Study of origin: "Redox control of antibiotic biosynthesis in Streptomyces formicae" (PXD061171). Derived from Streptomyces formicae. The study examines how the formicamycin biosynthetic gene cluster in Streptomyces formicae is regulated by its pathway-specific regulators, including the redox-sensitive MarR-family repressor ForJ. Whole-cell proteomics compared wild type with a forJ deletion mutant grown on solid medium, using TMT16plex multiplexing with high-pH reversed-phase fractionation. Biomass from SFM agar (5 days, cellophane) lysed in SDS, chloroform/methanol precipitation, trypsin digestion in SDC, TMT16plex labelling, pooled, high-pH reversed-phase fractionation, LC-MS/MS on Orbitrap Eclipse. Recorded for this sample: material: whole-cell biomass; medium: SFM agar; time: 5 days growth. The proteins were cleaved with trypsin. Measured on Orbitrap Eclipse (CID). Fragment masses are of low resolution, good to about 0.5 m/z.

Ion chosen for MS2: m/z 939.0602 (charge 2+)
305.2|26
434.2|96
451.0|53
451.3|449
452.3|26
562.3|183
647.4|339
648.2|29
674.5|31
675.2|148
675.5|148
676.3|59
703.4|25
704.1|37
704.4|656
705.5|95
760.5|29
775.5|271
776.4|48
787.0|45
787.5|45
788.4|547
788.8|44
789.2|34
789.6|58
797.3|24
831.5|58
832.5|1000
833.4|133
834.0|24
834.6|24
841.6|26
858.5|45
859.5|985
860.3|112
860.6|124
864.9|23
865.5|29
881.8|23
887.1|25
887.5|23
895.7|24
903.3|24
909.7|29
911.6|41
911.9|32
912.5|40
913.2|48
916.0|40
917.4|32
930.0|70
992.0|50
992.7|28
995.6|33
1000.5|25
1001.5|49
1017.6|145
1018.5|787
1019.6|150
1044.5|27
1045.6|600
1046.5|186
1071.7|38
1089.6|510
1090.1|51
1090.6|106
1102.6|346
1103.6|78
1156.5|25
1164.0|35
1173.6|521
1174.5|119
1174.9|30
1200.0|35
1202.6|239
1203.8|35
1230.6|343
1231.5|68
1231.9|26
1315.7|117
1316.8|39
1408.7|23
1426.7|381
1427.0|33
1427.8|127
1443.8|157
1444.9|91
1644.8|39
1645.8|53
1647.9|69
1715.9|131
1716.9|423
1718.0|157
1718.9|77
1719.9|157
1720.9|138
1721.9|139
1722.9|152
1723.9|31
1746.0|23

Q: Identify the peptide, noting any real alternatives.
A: [+304.2071]-EQLLAWGAGPVK[+304.2071] (99%)

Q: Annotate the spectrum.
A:
m/z 451.3: y1
m/z 704.4: y4
m/z 775.5: y5
m/z 832.5: y6
m/z 1018.5: y7
m/z 1089.6: y8
m/z 1202.6: y9
m/z 1315.7: y10
m/z 1443.8: y11
m/z 434.2: b1
m/z 562.3: b2
m/z 675.2: b3
m/z 788.4: b4
m/z 859.5: b5
m/z 1045.6: b6
m/z 1102.6: b7
m/z 1173.6: b8
m/z 1230.6: b9
m/z 1426.7: b11
m/z 1000.5: y7-H2O
m/z 1001.5: y7-NH3
m/z 841.6: b5-H2O
m/z 1156.5: b8-NH3
m/z 1408.7: b11-H2O
m/z 760.5: a4
m/z 831.5: a5
m/z 1017.6: a6
m/z 647.4: y3 or a3
m/z 930.0: parent-H2O++
m/z 452.3: y1 isotope
m/z 705.5: y4 isotope
m/z 776.4: y5 isotope
m/z 833.4: y6 isotope
m/z 1019.6: y7 isotope
m/z 1046.5: b6 isotope
m/z 1103.6: b7 isotope
m/z 1174.5: b8 isotope
m/z 1203.8: y9 isotope
m/z 1231.5: b9 isotope
m/z 1316.8: y10 isotope
m/z 1444.9: y11 isotope

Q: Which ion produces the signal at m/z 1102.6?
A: The ion b7 gives the peak at m/z 1102.6; it corresponds to the first 7 residues (EQLLAWG), charge 1+.

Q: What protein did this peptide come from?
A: Siderophore biosynthesis non-ribosomal peptide synthetase modules, Bacillibactin synthetase component F (KY5_0303c, A0A291Q0R2), residues 451 to 462.